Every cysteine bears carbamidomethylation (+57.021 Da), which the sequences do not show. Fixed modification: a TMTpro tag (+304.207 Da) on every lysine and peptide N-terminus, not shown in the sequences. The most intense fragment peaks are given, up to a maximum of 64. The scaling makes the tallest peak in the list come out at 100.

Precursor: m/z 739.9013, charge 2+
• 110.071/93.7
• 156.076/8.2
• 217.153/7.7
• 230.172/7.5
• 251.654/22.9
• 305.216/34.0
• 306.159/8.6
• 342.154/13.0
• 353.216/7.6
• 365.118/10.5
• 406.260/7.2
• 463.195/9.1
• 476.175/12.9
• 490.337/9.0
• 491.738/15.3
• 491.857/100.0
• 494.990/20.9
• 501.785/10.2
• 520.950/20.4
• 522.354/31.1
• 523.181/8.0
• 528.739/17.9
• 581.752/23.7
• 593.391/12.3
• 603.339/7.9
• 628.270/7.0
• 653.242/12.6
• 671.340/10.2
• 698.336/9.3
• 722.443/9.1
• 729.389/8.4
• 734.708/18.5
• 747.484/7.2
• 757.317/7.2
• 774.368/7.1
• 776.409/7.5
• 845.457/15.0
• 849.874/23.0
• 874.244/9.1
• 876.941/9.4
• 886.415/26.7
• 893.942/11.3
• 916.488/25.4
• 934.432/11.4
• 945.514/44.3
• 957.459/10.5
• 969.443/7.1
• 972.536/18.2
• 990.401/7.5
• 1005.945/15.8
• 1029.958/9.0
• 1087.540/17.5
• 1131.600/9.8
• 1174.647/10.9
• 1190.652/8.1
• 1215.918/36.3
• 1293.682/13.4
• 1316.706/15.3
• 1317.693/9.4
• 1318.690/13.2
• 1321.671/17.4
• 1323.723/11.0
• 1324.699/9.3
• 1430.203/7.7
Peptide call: SDYSEAAK, strong
Molecular formula: C52[13C]14H105N11[15N]4O22
Error: -2.0 ppm
Matched intensity: 16%
Source protein: DNA-dependent protein kinase catalytic subunit (PRKDC, P78527)
Species: Homo sapiens
Precursor neutral mass: 1477.788 Da
Interpreted peaks: whole tag 305.216, y4-17(2+) 353.216, y2 522.354, y3 593.391, y4 722.443, b5 886.415, b6 957.459, y6 972.536, y7 1087.540

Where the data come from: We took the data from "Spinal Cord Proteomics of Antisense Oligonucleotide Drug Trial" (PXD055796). Sample source (organism): Homo sapiens. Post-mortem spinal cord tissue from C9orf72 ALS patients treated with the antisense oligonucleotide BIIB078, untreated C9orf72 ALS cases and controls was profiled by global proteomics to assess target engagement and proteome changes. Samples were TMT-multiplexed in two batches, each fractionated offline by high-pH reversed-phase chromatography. Cleavage enzyme: trypsin. Run on Orbitrap Astral, fragmented with HCD.